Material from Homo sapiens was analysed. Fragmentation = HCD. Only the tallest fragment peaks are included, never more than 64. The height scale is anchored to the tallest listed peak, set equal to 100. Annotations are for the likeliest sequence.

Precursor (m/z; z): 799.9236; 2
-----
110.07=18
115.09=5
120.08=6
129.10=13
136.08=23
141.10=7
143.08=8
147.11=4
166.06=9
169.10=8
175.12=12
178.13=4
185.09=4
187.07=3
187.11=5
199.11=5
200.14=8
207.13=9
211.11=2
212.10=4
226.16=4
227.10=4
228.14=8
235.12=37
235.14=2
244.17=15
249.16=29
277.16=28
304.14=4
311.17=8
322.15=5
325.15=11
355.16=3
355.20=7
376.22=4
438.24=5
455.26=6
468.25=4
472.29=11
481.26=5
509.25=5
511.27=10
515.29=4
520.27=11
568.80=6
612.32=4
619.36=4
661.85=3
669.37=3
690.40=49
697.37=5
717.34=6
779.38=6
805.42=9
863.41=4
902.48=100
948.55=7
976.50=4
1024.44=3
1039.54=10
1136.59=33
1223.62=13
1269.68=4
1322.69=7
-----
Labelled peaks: y1 +R at 175.12; y4 +PSL at 472.29; y5 +F at 619.36; y6 +A at 690.40; y7 +D at 805.42; y8 +P at 902.48; y9 +H at 1039.54; y9 2+ at 520.27; y10 +P at 1136.59; y10 2+ at 568.80; y11 +S at 1223.62; y11 2+ at 612.32; y12 +V at 1322.69; y12 2+ at 661.85; b2 +LY at 277.16; b3 +V at 376.22; b6 +SPH at 697.37; y4-NH3 at 455.26; y9-H2O 2+ at 511.27; a2 at 249.16; a6 at 669.37; internal-VS-H2O at 169.10; internal-SP at 185.09; internal-DA at 187.07; internal-VS at 187.11; internal-PH-CO at 207.13; internal-PH at 235.12; internal-SPH-H2O at 304.14; internal-SPH at 322.15; Imm-H at 110.07; Imm-F at 120.08; Imm-Y at 136.08
Possible sequences:
1. LYVSPHPDAFPSLR, high, 99%
Modified residues: none; Calculated monoisotopic mass: 1597.8253 Da; Bonds covered: 10 of 13; Precursor neutral mass: 1597.833 Da